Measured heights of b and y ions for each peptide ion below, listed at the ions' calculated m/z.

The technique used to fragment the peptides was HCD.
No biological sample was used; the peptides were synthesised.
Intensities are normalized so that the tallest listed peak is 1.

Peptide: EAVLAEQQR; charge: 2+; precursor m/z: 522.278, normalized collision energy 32
175.119 0.09 <y1+>, 201.087 0.38 <b2+>, 300.155 0.16 <b3+>, 303.178 0.04 <y2+>, 372.704 0.02 <y6++>, 413.239 0.02 <b4+>
431.236 0.16 <y3+>, 484.277 0.01 <b5+>, 560.279 0.41 <y4+>, 631.316 1.00 <y5+>, 744.400 0.72 <y6+>, 843.468 0.16 <y7+>
914.505 0.02 <y8+>

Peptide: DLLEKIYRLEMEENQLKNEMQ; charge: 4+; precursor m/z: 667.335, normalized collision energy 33
147.076 1.00 <y1+>, 229.118 0.20 <b2+>, 278.117 0.05 <y2+>, 342.202 0.08 <b3+>, 471.245 0.05 <b4+>, 516.298 0.02 <b8++>
635.652 0.01 <b15+++>, 637.361 0.06 <b10++>, 649.297 0.10 <y5+>, 702.881 0.06 <b11++>, 716.045 0.02 <b17+++>, 754.060 0.05 <b18+++>
762.381 0.06 <y6+>, 767.403 0.10 <b12++>, 797.074 0.14 <b19+++>, 813.407 0.03 <y19+++>, 831.924 0.11 <b13++>, 840.754 0.03 <b20+++>
888.945 0.10 <b14++>, 952.975 0.12 <b15++>, 1009.517 0.07 <b16++>, 1273.715 0.02 <b10+>

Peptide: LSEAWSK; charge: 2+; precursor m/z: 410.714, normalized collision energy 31
147.113 0.26 <y1+>, 201.123 0.19 <b2+>, 234.145 0.31 <y2+>, 420.224 0.23 <y3+>, 491.261 0.26 <y4+>, 620.304 0.41 <y5+>
707.336 1.00 <y6+>

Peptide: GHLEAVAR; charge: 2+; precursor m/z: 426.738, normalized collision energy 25
175.119 0.08 <y1+>, 195.088 1.00 <b2+>, 246.156 0.04 <y2+>, 308.172 0.24 <b3+>, 345.224 0.07 <y3+>, 398.227 0.13 <y7++>
416.262 0.19 <y4+>, 437.214 0.11 <b4+>, 508.251 0.04 <b5+>, 545.304 0.50 <y5+>, 607.320 0.06 <b6+>, 658.388 0.99 <y6+>

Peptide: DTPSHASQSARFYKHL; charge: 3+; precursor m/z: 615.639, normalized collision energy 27
132.102 0.04 <y1+>, 217.082 0.31 <b2+>, 269.161 0.64 <y2+>, 618.828 0.17 <y10++>, 654.346 0.27 <y11++>, 722.876 0.28 <y12++>
724.831 0.10 <b13++>, 766.392 0.35 <y13++>, 788.879 0.52 <b14++>, 814.918 1.00 <y14++>

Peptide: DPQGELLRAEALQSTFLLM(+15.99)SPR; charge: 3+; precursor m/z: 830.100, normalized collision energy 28
175.119 0.08 <y1+>, 213.087 0.15 <b2+>, 272.172 0.17 <y2+>, 310.165 0.04 <y5++>, 341.146 0.19 <b3+>, 359.204 0.33 <y3+>
366.707 0.04 <y6++>, 398.167 0.14 <b4+>, 440.241 0.11 <y7++>, 455.243 0.07 <b8++>, 490.762 0.07 <b9++>, 490.765 0.07 <y8++>
506.239 0.42 <y4+>, 527.210 0.18 <b5+>, 534.281 0.03 <y9++>, 555.283 0.24 <b10++>, 590.801 0.68 <b11++>, 598.311 0.08 <y10++>
619.323 0.75 <y5+>, 640.294 0.15 <b6+>, 647.344 0.41 <b12++>, 690.371 0.04 <y12++>, 711.373 0.53 <b13++>, 732.407 0.78 <y6+>
753.378 0.22 <b7+>, 754.889 0.14 <b14++>, 754.893 0.14 <y13++>, 805.413 0.08 <b15++>, 868.462 0.17 <y15++>, 878.947 0.08 <b16++>
879.476 0.89 <y7+>, 909.479 0.13 <b8+>, 925.004 0.15 <y16++>, 935.489 0.10 <b17++>, 980.516 0.52 <b9+>, 980.523 0.52 <y8+>
981.546 0.43 <y17++>, 992.031 0.03 <b18++>, 1046.067 0.15 <y18++>, 1067.555 1.00 <y9+>, 1074.578 0.82 <y19++>, 1109.559 0.30 <b10+>
1138.607 0.26 <y20++>, 1157.591 0.03 <b21++>, 1180.596 0.54 <b11+>, 1195.614 0.40 <y10+>, 1293.680 0.57 <b12+>, 1308.698 0.07 <y11+>
1379.735 0.04 <y12+>, 1421.738 0.15 <b13+>, 1508.770 0.07 <b14+>, 1508.778 0.07 <y13+>

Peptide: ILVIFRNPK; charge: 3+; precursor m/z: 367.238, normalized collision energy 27
147.113 0.02 <y1+>, 227.175 0.11 <b2+>, 244.166 0.10 <y2+>, 326.244 0.02 <b3+>, 331.193 0.06 <y5++>, 358.208 0.03 <y3+>
387.735 0.41 <y6++>, 437.269 1.00 <y7++>, 493.811 0.79 <y8++>, 514.310 0.07 <y4+>, 661.378 0.61 <y5+>, 774.462 0.55 <y6+>
873.531 0.06 <y7+>